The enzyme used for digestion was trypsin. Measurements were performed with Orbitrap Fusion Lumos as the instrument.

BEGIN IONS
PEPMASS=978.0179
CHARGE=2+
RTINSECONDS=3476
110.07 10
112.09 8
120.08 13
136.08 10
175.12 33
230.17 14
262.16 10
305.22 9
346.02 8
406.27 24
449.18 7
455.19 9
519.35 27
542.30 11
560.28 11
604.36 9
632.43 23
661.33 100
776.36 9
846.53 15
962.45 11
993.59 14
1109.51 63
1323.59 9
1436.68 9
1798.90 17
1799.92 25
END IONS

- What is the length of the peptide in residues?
  A total of 14 residues.

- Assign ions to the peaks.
  - immonium R-NH3, 112.09
- immonium F, 120.08
- y1, 175.12
- intact tag, 305.22
- b1, 406.27
- b2, 519.35
- y5, 560.28
- b3, 632.43
- y6, 661.33
- y7, 776.36
- b5, 846.53
- y8, 962.45
- b6, 993.59
- y9, 1109.51
- y11, 1323.59
- y12, 1436.68

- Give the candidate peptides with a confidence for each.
  1. [+304.2071]-TILVDFWDTAGQER, 99%

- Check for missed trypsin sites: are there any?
  No missed cleavages.

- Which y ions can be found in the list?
  y1, y5, y6, y7, y8, y9, y11 and y12.

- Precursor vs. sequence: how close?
  Since the calculated m/z is 978.0133, the error works out to +4.7 ppm.

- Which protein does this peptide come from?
  Rab-like protein 2A (Rabl2, E9Q9D5), residues 69 to 82.